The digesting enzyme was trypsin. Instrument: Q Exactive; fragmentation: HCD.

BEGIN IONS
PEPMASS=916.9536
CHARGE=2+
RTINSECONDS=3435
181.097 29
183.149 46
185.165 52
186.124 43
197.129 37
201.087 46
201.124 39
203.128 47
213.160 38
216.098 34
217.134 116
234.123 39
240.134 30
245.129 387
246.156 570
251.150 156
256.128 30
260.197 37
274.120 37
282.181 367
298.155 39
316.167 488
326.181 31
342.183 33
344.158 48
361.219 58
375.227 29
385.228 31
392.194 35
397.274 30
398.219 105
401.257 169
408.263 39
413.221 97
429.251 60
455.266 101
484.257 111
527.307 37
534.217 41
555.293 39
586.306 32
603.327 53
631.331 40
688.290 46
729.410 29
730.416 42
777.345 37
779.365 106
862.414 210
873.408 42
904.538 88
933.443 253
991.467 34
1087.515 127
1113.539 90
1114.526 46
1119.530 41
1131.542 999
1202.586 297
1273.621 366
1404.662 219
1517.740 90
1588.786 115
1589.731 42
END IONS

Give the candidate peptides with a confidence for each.
#1 FPALMAAPTPGPGTYDAR - firm, 99%

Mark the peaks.
217.134	a2
240.134	AAP internal
245.129	b2
246.156	y2
256.128	TPG internal
274.120	MAA internal
282.181	PAL internal
298.155	b3-H2O
316.167	b3
344.158	y3-NH3
401.257	a4
413.221	PALM internal
429.251	b4
484.257	PALMA internal
534.217	PGTYD internal
555.293	PALMAA internal
631.331	b6
779.365	y7
933.443	y9
1113.539	y11-H2O
1114.526	y11-NH3
1131.542	y11
1202.586	y12
1273.621	y13
1404.662	y14
1517.740	y15
1588.786	y16

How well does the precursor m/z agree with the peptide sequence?
Referenced to the computed m/z of 916.9536, the error is 0.0 ppm.

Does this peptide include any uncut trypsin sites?
The peptide contains none.

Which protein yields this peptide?
Sperm-tail PG-rich repeat (LMXM_34_3925, E9B6S0), residues 287 to 304.

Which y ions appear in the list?
y2, y7, y9, y11, y12, y13, y14, y15 and y16.